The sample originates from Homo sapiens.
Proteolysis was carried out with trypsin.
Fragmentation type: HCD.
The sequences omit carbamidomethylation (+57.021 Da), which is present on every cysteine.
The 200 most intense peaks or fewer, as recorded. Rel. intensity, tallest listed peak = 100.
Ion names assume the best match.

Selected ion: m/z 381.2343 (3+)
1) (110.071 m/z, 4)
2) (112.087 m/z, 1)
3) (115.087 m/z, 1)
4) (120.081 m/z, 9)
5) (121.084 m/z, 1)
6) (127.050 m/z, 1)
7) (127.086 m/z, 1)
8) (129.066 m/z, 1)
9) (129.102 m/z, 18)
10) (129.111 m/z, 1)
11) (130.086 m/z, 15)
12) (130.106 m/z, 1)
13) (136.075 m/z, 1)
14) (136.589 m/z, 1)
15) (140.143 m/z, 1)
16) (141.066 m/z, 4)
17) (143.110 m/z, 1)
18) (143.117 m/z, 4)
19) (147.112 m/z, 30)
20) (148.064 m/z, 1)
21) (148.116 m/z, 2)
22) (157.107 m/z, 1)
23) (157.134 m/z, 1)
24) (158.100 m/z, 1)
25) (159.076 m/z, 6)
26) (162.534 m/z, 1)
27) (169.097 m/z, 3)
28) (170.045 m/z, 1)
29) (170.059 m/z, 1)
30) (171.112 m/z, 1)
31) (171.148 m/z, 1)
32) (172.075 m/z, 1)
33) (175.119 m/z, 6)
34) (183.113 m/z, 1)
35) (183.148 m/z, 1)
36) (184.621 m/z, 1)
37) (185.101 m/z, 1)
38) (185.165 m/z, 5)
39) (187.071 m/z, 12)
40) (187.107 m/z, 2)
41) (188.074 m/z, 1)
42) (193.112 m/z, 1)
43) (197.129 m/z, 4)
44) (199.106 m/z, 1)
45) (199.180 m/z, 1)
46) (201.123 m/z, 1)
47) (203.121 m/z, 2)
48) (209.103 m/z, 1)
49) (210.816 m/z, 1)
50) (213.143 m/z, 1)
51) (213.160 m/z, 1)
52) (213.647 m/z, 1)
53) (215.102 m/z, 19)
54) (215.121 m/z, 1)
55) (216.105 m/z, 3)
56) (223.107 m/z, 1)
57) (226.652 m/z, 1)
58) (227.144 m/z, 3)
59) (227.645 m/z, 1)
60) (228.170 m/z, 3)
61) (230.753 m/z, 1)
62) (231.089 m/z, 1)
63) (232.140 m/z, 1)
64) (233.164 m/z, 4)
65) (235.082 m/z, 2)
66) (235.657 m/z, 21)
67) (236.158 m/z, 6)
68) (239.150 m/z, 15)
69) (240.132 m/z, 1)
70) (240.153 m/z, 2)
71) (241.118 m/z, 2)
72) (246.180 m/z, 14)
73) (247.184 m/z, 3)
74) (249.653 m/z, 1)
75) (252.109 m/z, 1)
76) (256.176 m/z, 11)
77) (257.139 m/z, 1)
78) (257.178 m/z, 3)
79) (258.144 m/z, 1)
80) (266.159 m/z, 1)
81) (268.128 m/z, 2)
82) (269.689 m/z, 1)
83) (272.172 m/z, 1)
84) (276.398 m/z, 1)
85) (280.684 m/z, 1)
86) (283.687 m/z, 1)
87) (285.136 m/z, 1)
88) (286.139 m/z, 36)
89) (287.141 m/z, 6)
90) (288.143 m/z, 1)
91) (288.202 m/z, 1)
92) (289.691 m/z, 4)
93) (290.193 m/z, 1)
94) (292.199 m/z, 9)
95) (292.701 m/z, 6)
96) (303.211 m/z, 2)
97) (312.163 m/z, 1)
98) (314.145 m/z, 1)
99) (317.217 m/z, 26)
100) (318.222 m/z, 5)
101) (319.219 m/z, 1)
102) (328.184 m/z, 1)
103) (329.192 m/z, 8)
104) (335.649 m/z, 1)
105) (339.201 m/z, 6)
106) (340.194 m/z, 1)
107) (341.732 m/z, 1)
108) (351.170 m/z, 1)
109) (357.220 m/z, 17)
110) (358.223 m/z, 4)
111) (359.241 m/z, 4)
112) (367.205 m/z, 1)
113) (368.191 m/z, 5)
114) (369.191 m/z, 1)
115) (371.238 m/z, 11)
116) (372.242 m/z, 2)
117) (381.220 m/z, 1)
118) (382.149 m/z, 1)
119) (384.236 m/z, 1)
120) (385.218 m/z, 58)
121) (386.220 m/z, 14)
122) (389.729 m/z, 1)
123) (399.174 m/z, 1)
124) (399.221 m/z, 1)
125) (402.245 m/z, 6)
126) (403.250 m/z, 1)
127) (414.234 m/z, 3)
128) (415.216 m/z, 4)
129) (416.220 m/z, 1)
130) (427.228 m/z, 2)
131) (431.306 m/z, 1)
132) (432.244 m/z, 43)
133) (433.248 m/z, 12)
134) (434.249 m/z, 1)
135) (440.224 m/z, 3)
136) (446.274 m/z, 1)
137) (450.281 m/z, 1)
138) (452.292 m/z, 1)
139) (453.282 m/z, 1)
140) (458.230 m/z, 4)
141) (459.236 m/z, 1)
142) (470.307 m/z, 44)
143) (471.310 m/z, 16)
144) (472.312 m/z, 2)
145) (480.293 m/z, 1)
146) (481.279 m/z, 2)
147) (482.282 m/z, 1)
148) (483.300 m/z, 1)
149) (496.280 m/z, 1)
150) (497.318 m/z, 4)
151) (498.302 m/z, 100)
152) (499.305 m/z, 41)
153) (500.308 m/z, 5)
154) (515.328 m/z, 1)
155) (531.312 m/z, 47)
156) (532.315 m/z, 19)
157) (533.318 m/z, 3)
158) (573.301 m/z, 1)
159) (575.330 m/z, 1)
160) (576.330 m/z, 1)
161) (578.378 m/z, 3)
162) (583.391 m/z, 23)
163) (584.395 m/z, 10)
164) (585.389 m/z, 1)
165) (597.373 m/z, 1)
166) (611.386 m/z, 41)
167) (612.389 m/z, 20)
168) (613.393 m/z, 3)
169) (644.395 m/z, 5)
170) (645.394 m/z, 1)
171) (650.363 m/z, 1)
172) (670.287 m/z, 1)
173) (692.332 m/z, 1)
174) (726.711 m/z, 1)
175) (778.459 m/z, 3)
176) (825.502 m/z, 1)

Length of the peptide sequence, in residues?
Number of residues: 10.

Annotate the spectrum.
112.09,R-NH3 immonium
120.08,b2-NH3^2+
129.10,y1-H2O
130.09,y1-NH3
130.11,y1-H2O iso1
143.12,internal-AV-CO
147.11,y1
148.12,y1 iso1
159.08,internal-DA-CO
171.11,internal-AV
185.17,internal-IV-CO
187.07,internal-DA
187.11,internal-VD-CO
188.07,internal-DA iso1
193.11,b3^2+
213.16,internal-IV
215.10,internal-VD
216.11,internal-VD iso1
228.17,y2-H2O
239.15,b2-NH3
240.15,b2-NH3 iso1
246.18,y2
247.18,y2 iso1
249.65,b4^2+
256.18,b2
257.18,b2 iso1
266.16,y5^2+
286.14,internal-VDA
287.14,internal-VDA iso1
288.14,internal-VDA iso2
317.22,y3
318.22,y3 iso1
328.18,internal-IVD
357.22,a3
358.22,a3 iso1
367.21,b3-H2O
368.19,b3-NH3
369.19,b3-NH3 iso1
385.22,b3
386.22,b3 iso1
399.22,internal-IVDA
414.23,y4-H2O
415.22,y4-NH3
416.22,y4-NH3 iso1
432.24,y4
433.25,y4 iso1
434.25,y4 iso2
470.31,a4
471.31,a4 iso1
472.31,a4 iso2
480.29,b4-H2O
481.28,b4-NH3
482.28,b4-NH3 iso1
498.30,b4
499.31,b4 iso1
500.31,b4 iso2
531.31,y5
532.32,y5 iso1
533.32,y5 iso2
583.39,a5
584.40,a5 iso1
611.39,b5
612.39,b5 iso1
613.39,b5 iso2
644.40,y6
645.39,y6 iso1

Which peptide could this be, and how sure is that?
VREIIVDAVK
Estimated confidence: firm, 99%

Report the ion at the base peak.
The ion observed at m/z 498.302 is b4. It represents the first 4 residues (VREI), charge 1+.